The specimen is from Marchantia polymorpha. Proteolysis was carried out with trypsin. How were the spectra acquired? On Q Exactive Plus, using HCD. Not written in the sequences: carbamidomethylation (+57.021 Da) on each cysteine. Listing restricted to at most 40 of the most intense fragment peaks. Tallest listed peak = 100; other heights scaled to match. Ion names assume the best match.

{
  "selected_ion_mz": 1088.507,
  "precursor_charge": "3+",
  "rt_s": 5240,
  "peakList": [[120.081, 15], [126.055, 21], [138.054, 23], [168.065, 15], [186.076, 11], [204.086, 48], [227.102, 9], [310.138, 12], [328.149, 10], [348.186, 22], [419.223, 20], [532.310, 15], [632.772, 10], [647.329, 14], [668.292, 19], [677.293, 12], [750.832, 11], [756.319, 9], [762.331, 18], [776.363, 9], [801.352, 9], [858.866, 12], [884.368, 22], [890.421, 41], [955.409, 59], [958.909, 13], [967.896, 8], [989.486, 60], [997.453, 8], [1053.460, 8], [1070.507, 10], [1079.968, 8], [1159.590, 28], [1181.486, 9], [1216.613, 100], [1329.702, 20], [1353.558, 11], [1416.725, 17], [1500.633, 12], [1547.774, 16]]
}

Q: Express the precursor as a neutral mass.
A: Evaluating 3 × (m/z − 1.00728) gives 3262.499 Da.

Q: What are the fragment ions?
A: 348.186: y4, 419.223: y5 +A, 532.310: y6 +L, 647.329: y7 +D, 890.421: y9 +NE, 989.486: y10 +V, 1159.590: y12 +AV, 1216.613: y13 +G, 1329.702: y14 +L, 1416.725: y15 +S, 1547.774: y16 +M, 756.319: b7, 884.368: b8 +Q, 955.409: b9 +A, 1181.486: b11 +PE, 677.293: b13++ +TA, 1500.633: b14 +F, 750.832: b14++, 801.352: b15++ +T, 858.866: b16++ +D, 967.896: b18++ +MS, 632.772: b12-H2O++, 668.292: b13-H2O++, 958.909: b18-H2O++, 1079.968: b21-NH3++, 227.102: int. PE, 310.138: int. PET-H2O, 328.149: int. PET, 120.081: immonium F

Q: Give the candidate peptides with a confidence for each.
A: STSVHDEQAPETAFTDMSLGAVVNEDLAGGSK
Probability: 0.99
Also possible: none found

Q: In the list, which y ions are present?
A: y4, y5, y6, y7, y9, y10, y12, y13, y14, y15 and y16.

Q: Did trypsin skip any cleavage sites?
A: None present.